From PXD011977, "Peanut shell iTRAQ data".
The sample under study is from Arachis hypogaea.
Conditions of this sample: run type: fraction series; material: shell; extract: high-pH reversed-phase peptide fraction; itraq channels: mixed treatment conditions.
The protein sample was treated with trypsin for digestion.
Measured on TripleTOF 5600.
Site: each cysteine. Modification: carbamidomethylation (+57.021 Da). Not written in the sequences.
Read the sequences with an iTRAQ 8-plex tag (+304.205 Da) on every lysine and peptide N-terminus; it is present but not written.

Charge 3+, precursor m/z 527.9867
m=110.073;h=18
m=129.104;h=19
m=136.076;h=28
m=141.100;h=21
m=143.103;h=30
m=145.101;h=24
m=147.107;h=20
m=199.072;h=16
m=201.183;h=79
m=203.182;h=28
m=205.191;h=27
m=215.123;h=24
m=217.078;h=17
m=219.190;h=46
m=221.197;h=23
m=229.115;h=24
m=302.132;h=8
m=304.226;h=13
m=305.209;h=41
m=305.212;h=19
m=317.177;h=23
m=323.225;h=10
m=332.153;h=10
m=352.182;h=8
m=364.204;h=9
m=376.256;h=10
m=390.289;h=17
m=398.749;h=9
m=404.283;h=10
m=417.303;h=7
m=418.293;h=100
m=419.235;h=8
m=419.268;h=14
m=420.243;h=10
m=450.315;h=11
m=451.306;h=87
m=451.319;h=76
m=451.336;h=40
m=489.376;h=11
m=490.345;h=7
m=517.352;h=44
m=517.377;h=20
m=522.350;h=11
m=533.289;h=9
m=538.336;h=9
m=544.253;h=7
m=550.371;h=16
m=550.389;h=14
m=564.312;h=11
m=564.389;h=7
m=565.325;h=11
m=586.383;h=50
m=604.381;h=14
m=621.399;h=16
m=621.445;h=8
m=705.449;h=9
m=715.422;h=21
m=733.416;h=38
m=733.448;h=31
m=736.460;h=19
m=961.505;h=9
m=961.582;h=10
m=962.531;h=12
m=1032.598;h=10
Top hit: LVSEIDAVK
Certainty: 99%
Lower-ranked matches: -
Modifications: only the fixed ones; Error: -13.6 ppm; From protein: Stress-response A/B barrel domain-containing protein (Ahy_A08g039458, A0A444Y7G3); Residues whose order the peaks leave open: none
Identified fragments: [(305.21, "cleaved tag"), (390.29, "a1"), (418.29, "b1"), (451.32, "y1"), (489.38, "a2"), (517.38, "b2"), (533.29, "y7++"), (550.39, "y2"), (586.38, "b3-H2O"), (604.38, "b3"), (621.45, "y3"), (705.45, "a4"), (715.42, "b4-H2O"), (733.45, "b4"), (736.46, "y4"), (961.58, "b6"), (1032.60, "b7")]